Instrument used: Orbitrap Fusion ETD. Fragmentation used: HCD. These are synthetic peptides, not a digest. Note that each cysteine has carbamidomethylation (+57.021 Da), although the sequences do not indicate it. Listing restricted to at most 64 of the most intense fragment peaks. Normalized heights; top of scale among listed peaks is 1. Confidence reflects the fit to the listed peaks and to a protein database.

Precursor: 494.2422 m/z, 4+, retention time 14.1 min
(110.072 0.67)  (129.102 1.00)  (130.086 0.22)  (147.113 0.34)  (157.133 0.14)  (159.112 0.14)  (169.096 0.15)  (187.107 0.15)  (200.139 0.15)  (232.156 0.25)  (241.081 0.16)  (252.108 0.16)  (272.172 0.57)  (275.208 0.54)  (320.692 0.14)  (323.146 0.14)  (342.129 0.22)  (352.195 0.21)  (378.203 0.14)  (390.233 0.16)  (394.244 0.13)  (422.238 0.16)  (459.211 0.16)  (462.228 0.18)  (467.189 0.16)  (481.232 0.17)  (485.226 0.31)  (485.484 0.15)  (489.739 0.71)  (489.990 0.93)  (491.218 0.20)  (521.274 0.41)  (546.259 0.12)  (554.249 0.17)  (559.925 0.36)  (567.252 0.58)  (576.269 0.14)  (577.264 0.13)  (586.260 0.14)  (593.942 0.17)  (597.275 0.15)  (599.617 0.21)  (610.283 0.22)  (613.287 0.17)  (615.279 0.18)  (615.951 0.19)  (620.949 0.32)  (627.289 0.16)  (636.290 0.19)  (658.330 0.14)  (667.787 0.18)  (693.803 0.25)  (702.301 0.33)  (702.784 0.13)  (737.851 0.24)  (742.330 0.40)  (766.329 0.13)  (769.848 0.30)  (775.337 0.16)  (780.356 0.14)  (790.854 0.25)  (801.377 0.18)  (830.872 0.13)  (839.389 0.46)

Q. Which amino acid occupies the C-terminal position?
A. K, that is, lysine.

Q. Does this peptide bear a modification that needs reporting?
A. Modifications to report: none.

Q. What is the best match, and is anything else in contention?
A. PAKPPPDEEEEDHIDKK (confident, 99%)

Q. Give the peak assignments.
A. y1 (147.113) | y2 (275.208) | y3 (390.233) | y5++ (320.692) | y6++ (378.203) | y10++ (636.290) | y11++ (693.803) | y12++ (742.330) | y13++ (790.854) | y14++ (839.389) | y14+++ (559.925) | b2 (169.096) | b4 (394.244) | b7++ (352.195) | b9++ (481.232) | b11++ (610.283) | b12++ (667.787) | b13+++ (491.218) | b15+++ (567.252) | y1-H2O (129.102) | y1-NH3 (130.086) | y3-NH3++ (187.107) | y10-H2O++ (627.289) | y14-NH3++ (830.872) | parent-H2O++++ (489.739) | parent-NH3++++ (489.990) | internal AK (200.139) | internal PDE (342.129) | immonium H (110.072)

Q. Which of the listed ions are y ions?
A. y1, y2, y3, y5, y6, y10, y11, y12, y13 and y14.

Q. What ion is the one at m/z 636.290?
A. The ion observed at m/z 636.290 is y10++. It represents the last 10 residues (EEEEDHIDKK), charge 2+.